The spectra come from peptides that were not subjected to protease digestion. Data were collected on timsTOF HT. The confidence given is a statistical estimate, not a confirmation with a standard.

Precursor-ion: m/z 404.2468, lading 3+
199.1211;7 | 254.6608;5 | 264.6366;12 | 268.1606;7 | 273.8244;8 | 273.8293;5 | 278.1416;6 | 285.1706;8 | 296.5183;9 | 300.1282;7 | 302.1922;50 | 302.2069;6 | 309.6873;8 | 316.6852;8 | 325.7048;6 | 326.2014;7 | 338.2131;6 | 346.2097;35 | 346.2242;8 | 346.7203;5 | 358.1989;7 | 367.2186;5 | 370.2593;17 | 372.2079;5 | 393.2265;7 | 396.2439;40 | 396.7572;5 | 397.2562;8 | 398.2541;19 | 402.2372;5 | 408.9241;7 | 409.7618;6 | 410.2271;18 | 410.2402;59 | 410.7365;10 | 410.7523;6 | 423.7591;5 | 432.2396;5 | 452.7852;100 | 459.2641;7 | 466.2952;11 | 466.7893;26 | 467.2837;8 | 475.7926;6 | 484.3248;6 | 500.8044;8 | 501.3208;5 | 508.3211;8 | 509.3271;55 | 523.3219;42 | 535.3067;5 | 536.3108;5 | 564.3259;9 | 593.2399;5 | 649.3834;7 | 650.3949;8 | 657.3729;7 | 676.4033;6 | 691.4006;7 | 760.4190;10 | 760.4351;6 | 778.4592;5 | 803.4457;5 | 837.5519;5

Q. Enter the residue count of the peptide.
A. 10 residues long.

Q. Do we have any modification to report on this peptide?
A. No, none to report.

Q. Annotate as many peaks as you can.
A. y5 676.4033, b3 +RAG 285.1706, b4 +L 398.2541, b5 +H 535.3067, b5++ 268.1606, b6 +R 691.4006, b6++ 346.2097, b7++ +Q 410.2402, b8++ +L 466.7893, b9++ +L 523.3219, a4 370.2593

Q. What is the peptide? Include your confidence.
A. RAGLHRQLLF
Conf.: firm, 99%

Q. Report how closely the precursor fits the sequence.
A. Expected m/z 404.2438; deviation +7.5 ppm.

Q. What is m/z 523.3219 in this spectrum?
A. It is b9++ at m/z 523.3219: the first 9 residues (RAGLHRQLL), charge 2+.

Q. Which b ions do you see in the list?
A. b3, b4, b5, b6, b7, b8 and b9.

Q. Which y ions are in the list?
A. y5.